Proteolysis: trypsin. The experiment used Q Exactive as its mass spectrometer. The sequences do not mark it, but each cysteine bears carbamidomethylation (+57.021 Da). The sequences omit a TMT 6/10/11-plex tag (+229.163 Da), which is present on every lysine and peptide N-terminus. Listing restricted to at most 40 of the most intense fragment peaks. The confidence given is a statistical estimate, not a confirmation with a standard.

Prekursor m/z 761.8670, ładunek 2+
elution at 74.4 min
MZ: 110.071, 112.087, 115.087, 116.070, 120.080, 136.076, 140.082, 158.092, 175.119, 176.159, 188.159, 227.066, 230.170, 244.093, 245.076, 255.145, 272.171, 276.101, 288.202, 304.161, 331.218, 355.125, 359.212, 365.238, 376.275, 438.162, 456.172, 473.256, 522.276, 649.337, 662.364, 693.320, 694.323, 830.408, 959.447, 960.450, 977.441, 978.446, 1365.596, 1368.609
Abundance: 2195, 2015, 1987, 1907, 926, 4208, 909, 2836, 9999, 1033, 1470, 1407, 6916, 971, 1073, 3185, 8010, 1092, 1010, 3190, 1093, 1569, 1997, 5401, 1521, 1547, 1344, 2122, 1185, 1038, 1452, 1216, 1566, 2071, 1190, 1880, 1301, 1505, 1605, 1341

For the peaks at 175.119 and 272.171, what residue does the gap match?
A gap of 97.052 fits proline (P), residue mass 97.053.

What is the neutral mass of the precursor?
The neutral mass is 1521.719 Da, from (m/z − 1.00728) × 2.

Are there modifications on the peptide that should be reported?
No modification to report.

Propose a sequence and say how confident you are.
ENLEDEYEPR
ID confidence: 99%

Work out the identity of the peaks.
y1 175.119
y2 272.171
y5 693.320
b1 359.212
b2 473.256
b5 830.408
b6 959.447
y1-17 158.092
y2-17 255.145
a1 331.218
int(ED-18) 227.066
int(ED) 245.076
imm. R-17 112.087
imm. Y 136.076
cleaved tag 230.170

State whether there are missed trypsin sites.
The peptide contains none.